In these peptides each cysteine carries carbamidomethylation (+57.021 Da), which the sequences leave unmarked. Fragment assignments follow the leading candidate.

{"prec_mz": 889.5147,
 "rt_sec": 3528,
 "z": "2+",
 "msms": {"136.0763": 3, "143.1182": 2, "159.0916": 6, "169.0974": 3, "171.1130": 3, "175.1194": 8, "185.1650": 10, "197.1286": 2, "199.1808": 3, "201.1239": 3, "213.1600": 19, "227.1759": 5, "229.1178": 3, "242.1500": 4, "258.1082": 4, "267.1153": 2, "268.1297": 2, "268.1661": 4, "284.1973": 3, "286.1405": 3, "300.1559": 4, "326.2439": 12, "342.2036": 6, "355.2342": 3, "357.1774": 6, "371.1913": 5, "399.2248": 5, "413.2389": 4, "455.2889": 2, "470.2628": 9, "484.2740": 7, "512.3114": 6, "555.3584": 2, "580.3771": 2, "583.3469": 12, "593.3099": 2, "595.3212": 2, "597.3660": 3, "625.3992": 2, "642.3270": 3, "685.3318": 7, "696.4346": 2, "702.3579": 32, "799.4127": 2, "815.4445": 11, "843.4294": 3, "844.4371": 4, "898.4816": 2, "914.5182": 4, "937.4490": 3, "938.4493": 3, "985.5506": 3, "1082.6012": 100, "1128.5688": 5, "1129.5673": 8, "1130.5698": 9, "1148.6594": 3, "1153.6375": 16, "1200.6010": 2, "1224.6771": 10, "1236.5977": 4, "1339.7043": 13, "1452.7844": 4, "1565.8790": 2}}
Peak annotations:
175.12  y1+
702.36  y6+
815.44  y7+
914.52  y8+
985.55  y9+
1082.60  y10+
1153.64  y11+
1224.68  y12+
1339.70  y13+
1452.78  y14+
1565.88  y15+
213.16  b2+
326.24  b3+
625.40  b6+
696.43  b7+
685.33  y6-NH3+
484.27  y9-H2O++
185.17  a2+
143.12  internal AV-CO
169.10  internal AP
171.11  internal AV
199.18  internal IL-CO
201.12  internal LD-CO
227.18  internal IL
229.12  internal LD
258.11  internal DAA
268.17  internal PAV
284.20  internal AVL
300.16  internal LDA
342.20  internal LLD
371.19  internal LDAA
413.24  internal LLDA
455.29  internal ILLD
Peptide matches:
1. VILLDAAPAVLPPFGER	very high, 99%
Theoretical neutral mass: 1777.0138 Da | Cleavages seen: 11 of 16 | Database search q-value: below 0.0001 | Order taken from the database: V1-I2, P12-E16

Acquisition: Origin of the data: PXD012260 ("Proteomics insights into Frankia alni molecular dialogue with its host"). The sample derives from Frankia alni ACN14a. Sample details: strain: ACN14a. Proteins were subjected to digestion with trypsin. The instrument was Q Exactive.